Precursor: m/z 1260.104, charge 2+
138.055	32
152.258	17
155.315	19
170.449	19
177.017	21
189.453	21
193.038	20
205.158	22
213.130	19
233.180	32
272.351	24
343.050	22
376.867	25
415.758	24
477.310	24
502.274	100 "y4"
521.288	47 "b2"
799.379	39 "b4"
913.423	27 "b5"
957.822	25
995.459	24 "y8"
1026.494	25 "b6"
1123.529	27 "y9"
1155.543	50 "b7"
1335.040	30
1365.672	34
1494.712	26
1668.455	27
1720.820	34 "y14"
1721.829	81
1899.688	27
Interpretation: (+304.21)-TDYDNIEIQQQYSDVNNR (fairly confident)
Mods: a TMTpro tag on the N-terminus
Formula: C100[13C]7H164N28[15N]2O40
Theoretical neutral mass: 2518.1897 Da
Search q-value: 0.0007
Source protein: Spectrin beta chain, non-erythrocytic 1 (Sptbn1, Q62261)
Specificity: one end was not made by the enzyme
Stretches of unproven order: T1-D2, Y3-D4, I8-Q9, Q11-D14, V15-R18

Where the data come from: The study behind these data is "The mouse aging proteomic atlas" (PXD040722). Sample: Mus musculus. Conditions of this sample: strain: C57BL/6J; genotype: wild type; mixed in run: ages 6, 15, 24 and 30 months. Protease for the digest: trypsin. What were the spectra measured on? Orbitrap Fusion Lumos.